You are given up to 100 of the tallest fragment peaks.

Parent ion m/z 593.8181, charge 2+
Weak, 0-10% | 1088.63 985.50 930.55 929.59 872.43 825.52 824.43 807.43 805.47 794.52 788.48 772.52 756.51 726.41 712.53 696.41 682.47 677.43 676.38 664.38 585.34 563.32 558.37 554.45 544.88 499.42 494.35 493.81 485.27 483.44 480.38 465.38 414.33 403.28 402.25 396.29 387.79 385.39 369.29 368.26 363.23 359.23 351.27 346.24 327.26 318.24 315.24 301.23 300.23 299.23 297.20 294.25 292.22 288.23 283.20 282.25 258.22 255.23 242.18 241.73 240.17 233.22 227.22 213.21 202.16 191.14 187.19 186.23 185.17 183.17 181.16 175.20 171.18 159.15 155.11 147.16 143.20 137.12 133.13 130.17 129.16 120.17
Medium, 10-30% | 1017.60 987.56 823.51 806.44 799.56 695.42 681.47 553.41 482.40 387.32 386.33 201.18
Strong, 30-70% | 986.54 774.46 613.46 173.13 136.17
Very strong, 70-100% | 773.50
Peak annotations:
m/z 175.20: y1
m/z 563.32: y5
m/z 676.38: y6
m/z 773.50: y7
m/z 929.59: y9
m/z 986.54: y10
m/z 201.18: b2
m/z 258.22: b3
m/z 315.24: b4
m/z 414.33: b5
m/z 681.47: b8
m/z 183.17: b2-H2O
m/z 240.17: b3-H2O
m/z 297.20: b4-H2O
m/z 396.29: b5-H2O
m/z 173.13: a2
m/z 386.33: a5
m/z 682.47: b8 13C
m/z 774.46: y7 13C
m/z 987.56: y10 13C
Likeliest peptide: SLGGVPLGAMER
ID confidence: high
PTMs: none | Molecular formula: C50H87N15O16S | Calculated mass: 1185.6176 Da | Matched intensity: 39% | Backbone bonds with an ion: 8 of 11 | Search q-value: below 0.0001 | Neutral mass: 1185.622 Da

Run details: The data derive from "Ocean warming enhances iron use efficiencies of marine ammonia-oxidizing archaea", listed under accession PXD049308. Derived from Nitrosopumilus maritimus SCM1. Recorded for this sample: strain: SCM1; material: whole cells; medium: trace metal clean medium with 1 mM ammonia. The proteins were cleaved with trypsin. MS used: Orbitrap Fusion. Fragment masses are of low resolution, good to about 0.5 m/z.